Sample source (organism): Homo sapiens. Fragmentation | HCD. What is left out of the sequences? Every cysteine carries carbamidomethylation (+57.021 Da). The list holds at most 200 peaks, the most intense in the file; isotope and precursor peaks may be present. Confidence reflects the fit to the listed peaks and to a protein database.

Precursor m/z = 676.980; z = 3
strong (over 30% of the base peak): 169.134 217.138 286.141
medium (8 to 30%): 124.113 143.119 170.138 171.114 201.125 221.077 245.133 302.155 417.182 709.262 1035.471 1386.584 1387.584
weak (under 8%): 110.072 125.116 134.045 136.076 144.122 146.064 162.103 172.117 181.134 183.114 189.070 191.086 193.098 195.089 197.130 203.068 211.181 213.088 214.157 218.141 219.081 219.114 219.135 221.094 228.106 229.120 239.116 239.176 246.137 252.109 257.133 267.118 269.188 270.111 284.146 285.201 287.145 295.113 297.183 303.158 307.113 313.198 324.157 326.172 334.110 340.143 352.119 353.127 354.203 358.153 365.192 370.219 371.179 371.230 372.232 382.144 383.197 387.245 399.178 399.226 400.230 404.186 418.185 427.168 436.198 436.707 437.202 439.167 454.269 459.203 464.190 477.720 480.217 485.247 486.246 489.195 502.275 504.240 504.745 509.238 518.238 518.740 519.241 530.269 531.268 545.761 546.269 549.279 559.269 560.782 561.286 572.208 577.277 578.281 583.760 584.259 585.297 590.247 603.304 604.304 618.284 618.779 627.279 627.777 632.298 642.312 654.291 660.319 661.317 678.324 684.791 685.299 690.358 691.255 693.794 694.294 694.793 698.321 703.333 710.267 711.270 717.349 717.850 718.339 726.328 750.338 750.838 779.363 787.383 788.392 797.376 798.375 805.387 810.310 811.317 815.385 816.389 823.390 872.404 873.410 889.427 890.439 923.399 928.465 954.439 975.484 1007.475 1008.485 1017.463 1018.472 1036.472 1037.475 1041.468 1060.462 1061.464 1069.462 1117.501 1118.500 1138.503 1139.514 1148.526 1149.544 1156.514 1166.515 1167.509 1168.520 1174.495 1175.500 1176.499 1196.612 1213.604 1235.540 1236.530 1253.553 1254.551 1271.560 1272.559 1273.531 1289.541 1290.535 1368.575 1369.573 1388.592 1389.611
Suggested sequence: IMGLDLPDGGHLTHGYMSD
Confidence: 99%
Also possible: none
Modified residues: none; Monoisotopic mass: 2027.9081 Da; Intensity explained: 43%; Source protein: Serine hydroxymethyltransferase, mitochondrial (SHMT2, P34897); Organism: Homo sapiens; Order not shown by the fragments: I1-M2, L4-D5, G15-Y16
Ions assigned:
- a2, 217.138
- int GLD, 286.141
- b3, 302.155
- b2, 245.133
- y13, 1386.584
- y13 iso1, 1387.584
- y2, 221.077
- int MGLD, 417.182
- y6, 709.262
- y11, 1174.495
- int PDGGHL, 577.277
- y13++, 693.794
- a2 iso1, 218.141
- int GLD iso1, 287.145
- y7, 810.310
- int PDGGH, 464.190
- y11 iso1, 1175.500
- y3, 352.119
- y13 iso2, 1388.592
- immonium H, 110.072
- int GLDL, 399.226
- y13++ iso1, 694.294
- y13-H2O, 1368.575
- immonium Y, 136.076
- b3 iso1, 303.158
- y6 iso1, 710.267
- b5, 530.269
- y7 iso1, 811.317
- y12, 1289.541
- a5, 502.275
- y13-H2O++, 684.791
- y3-H2O, 334.110
- y2-H2O, 203.068
- y8, 923.399
- y13-H2O++ iso1, 685.299
- y13-H2O iso1, 1369.573
- int MGLD iso1, 418.185
- y9, 1060.462
- int PDGGHL iso1, 578.281
- b2 iso1, 246.137
- int LPDG, 383.197
- int PDG, 270.111
- y14++ iso1, 750.838
- int HGYM, 489.195
- int THGY, 459.203
- y14++, 750.338
- y1, 134.045
- int HGY, 358.153
- y6-H2O, 691.255
- y12 iso1, 1290.535
- int DLP, 326.172
- int GYMS, 439.167
- y9 iso1, 1061.464
- y13++ iso2, 694.793
- int GGHL, 365.192
- y11 iso2, 1176.499
- y6 iso2, 711.270
- int GGH, 252.109
- int YMS, 382.144
- b3-H2O, 284.146
- int GLDL iso1, 400.230
- y5, 572.208
- b5 iso1, 531.268